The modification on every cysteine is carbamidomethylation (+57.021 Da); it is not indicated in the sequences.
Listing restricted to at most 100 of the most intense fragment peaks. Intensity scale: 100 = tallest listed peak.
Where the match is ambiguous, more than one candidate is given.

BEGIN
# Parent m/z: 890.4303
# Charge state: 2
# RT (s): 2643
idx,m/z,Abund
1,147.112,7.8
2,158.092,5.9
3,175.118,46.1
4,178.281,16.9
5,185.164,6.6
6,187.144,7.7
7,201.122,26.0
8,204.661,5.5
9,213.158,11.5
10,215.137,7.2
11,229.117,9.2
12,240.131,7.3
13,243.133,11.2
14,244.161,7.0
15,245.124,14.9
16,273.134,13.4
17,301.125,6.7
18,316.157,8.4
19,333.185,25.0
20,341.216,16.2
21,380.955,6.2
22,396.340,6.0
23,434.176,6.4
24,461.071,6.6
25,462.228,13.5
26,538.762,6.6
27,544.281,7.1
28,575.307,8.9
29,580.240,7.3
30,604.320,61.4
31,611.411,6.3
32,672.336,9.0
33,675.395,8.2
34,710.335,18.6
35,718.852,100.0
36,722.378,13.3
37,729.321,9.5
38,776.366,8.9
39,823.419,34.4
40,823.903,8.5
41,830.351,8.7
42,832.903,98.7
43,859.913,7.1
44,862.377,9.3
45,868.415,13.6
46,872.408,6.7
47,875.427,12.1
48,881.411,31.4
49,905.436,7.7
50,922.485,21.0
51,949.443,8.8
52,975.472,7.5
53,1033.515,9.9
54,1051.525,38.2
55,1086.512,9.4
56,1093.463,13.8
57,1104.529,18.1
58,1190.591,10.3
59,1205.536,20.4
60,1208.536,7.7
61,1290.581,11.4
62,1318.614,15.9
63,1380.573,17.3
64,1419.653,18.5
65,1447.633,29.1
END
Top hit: DLDNDREVTFLEASR
Confidence: near certain
PTMs: none; Chemical formula: C74H118N22O29; Backbone bonds with an ion: 12 of 14; Neutral mass: 1778.846 Da
Annotated peaks:
m/z 718.852: y12 2+
m/z 832.903: y14 2+
m/z 604.320: y10 2+
m/z 175.118: y1
m/z 1051.525: y9
m/z 823.419: y7
m/z 881.411: parent-H2O 2+
m/z 1447.633: b12
m/z 201.122: a2
m/z 333.185: y3
m/z 922.485: y8
m/z 1205.536: b10
m/z 710.335: y12-NH3 2+
m/z 1419.653: y12-NH3
m/z 1318.614: b11
m/z 245.124: y2-NH3
m/z 462.228: y4
m/z 722.378: y6
m/z 243.133: int LE
m/z 1190.591: y10-NH3
m/z 1033.515: y9-H2O
m/z 729.321: b6
m/z 229.117: b2
m/z 776.366: y13 2+
m/z 575.307: y5
m/z 823.903: y14-H2O 2+
m/z 316.157: y3-NH3
m/z 215.137: int LE-CO
m/z 158.092: y1-NH3

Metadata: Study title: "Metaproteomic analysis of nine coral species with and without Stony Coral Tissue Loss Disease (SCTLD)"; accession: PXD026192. Experimental condition: organism: Dichocoenia stokesii; material: coral nubbin (tissue with skeleton). Protease: trypsin. Spectrometer: Orbitrap Fusion Lumos.